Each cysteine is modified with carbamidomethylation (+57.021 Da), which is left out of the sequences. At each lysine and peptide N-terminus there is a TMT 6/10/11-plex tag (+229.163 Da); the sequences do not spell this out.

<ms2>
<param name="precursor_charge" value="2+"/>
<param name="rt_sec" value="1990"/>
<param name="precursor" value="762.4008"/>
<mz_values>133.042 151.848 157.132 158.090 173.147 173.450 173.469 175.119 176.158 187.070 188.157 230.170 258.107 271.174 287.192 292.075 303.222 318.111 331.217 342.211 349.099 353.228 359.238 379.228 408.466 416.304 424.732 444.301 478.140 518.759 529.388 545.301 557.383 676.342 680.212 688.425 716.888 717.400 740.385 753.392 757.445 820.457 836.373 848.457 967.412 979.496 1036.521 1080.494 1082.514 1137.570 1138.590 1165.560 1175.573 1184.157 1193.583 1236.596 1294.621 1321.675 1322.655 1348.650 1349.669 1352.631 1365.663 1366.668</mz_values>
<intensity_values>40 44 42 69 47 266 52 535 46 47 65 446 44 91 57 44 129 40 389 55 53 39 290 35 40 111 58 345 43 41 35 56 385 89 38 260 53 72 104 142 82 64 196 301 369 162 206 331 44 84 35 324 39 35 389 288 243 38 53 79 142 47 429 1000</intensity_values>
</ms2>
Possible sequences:
* TLLMCMGEALR: 0.99
Modified residues: only the fixed ones
Theoretical neutral mass: 1522.7873 Da
Backbone bonds with an ion: 10 of 10
Precursor neutral mass: 1522.787 Da
Fragment ions: y1 (175.119); y3 (359.238); y5 (545.301); y6 (676.342); y7 (836.373); y8 (967.412); y9 (1080.494); y10 (1193.583); b1 (331.217); b2 (444.301); b3 (557.383); b4 (688.425); b5 (848.457); b6 (979.496); b7 (1036.521); b8 (1165.560); b9 (1236.596); b10 (1349.669); y1-NH3 (158.090); y2-NH3 (271.174); y3-NH3 (342.211); y10-H2O (1175.573); a1 (303.222); a2 (416.304); a3 (529.388); a5 (820.457); a8 (1137.570); precursor-H2O^2+ (753.392); GE internal (187.070); GEA internal (258.107); MC internal (292.075); MGE internal (318.111); CMG internal (349.099); CMGE internal (478.140); imm(C(cam)) (133.042); intact tag (230.170)

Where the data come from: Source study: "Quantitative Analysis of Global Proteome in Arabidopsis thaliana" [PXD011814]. Taxonomy: Arabidopsis thaliana. Recorded for this sample: material: seedling. Proteolysis was carried out with trypsin. Acquired on Q Exactive with HCD.